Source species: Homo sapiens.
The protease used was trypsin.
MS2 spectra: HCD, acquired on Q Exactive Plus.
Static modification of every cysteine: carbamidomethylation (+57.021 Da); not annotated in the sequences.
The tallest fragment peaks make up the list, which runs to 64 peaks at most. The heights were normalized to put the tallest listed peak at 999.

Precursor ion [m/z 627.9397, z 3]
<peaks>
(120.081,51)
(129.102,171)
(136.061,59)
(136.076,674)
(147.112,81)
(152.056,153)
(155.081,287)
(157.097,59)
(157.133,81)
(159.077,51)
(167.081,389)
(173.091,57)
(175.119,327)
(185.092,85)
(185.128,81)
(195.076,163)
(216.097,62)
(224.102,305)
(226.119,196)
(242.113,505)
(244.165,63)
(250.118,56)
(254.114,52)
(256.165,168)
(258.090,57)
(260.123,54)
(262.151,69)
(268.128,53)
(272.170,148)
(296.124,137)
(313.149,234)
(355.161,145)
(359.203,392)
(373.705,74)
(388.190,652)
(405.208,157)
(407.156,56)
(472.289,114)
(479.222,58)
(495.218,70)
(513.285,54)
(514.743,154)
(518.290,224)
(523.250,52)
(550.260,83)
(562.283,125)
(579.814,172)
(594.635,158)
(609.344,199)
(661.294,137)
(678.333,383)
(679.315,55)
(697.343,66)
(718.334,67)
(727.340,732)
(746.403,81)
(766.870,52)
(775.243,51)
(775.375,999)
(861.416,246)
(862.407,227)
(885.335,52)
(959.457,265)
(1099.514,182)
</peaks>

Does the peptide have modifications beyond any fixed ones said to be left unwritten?
Yes, it carries phosphorylation on S10.

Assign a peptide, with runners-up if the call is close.
ASTAPGAEAS(ph)PSPCITER
ID confidence: 99%

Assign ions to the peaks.
- y6, 775.375
- y14-H3PO4 2+, 727.340
- y6 2+, 388.190
- b3-H2O, 242.113
- int PS-H2O, 167.081
- y1, 175.119
- int PG, 155.081
- y8, 959.457
- b4-H2O, 313.149
- y7, 862.407
- y4, 518.290
- int APG, 226.119
- y10-H3PO4, 1099.514
- y3, 405.208
- y9-H3PO4 2+, 514.743
- int PGAE, 355.161
- y5-NH3, 661.294
- int PS, 185.092
- y10-H3PO4 2+, 550.260
- int PS-CO, 157.097
- int PC, 258.090
- int TA, 173.091
- b3, 260.123
- b2, 159.077

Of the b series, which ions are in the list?
b2 and b3.

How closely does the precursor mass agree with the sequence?
Taking 627.9398 as the calculated m/z, the error equals -0.2 ppm.

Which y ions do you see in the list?
y1, y3, y4, y6, y7 and y8.

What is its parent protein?
ADP-ribosylation factor-like protein 6-interacting protein 4 (ARL6IP4, Q66PJ3), residues 46 to 63.